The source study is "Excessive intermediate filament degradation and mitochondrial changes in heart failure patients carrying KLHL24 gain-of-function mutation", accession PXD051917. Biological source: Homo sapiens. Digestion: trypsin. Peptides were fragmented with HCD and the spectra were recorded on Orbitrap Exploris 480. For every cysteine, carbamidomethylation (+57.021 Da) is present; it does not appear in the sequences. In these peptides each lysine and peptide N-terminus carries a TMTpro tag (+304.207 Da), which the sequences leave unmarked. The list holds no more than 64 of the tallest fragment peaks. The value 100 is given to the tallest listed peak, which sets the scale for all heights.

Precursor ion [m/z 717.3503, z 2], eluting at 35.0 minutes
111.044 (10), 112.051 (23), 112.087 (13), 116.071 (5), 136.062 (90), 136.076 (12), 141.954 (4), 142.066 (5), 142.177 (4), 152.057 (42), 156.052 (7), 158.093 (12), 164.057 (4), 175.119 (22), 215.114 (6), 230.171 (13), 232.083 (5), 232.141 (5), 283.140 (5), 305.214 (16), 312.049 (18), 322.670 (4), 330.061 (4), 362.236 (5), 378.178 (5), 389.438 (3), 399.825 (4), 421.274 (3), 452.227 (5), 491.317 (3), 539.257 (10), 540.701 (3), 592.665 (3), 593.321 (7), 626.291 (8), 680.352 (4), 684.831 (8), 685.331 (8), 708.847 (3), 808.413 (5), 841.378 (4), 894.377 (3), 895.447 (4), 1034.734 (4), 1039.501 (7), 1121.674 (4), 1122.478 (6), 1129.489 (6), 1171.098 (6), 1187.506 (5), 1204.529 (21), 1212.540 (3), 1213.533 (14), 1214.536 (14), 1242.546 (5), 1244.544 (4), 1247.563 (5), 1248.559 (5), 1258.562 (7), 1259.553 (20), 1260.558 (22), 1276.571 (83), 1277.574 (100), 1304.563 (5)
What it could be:
1. GSGSSQSSGYGR (0.99)
PTMs: only the fixed ones | Chemical formula: C51[13C]7H93N17[15N]2O23 | Monoisotopic mass: 1432.6867 Da | Precursor error: -0.5 ppm | Intensity explained: 21% | Bonds covered: 9 of 11 | From protein: Hornerin (HRNR, Q86YZ3) | Measured neutral mass: 1432.686 Da | Order taken from the database: S2-S4
Explained peaks: immonium R-NH3 at 112.087 | immonium Y at 136.076 | y1-NH3 at 158.093 | y1 at 175.119 | y2-NH3 at 215.114 | y2 at 232.141 | cleaved tag at 305.214 | b1 at 362.236 | y3-NH3 at 378.178 | a2 at 421.274 | y4 at 452.227 | y5 at 539.257 | b4 at 593.321 | y6 at 626.291 | b5 at 680.352 | p-NH3++ at 708.847 | b6 at 808.413 | y8 at 841.378 | b7 at 895.447 | b9 at 1039.501 | b11-NH3 at 1242.546